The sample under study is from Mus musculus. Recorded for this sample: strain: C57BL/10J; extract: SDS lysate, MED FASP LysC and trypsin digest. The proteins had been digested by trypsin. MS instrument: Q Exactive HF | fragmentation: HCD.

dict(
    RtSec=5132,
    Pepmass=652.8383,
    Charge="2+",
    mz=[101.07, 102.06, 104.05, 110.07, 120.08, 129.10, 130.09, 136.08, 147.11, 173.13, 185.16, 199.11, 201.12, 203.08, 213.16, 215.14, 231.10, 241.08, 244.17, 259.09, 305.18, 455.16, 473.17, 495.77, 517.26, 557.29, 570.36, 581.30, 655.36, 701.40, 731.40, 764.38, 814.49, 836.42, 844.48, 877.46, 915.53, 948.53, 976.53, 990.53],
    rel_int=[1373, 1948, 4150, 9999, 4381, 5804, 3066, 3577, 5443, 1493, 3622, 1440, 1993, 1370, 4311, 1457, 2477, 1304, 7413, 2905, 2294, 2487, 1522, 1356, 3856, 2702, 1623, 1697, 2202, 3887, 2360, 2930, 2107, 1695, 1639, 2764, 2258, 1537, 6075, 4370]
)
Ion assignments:
102.06	a1
104.05	M immonium
129.10	y1-H2O
130.09	y1-NH3
147.11	y1
231.10	a2
241.08	b2-H2O
244.17	y2
259.09	b2
473.17	b4-H2O
570.36	y5
701.40	y6
814.49	y7
915.53	y8
Call: EEMTLMLNVPK [0.90]
Chemical formula: C56H97N13O18S2 | Monoisotopic mass: 1303.6516 Da | Error: +8.0 ppm | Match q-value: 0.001 | Taxon: Mus musculus | Precursor neutral mass: 1303.662 Da | Order not shown by the fragments: L7-V9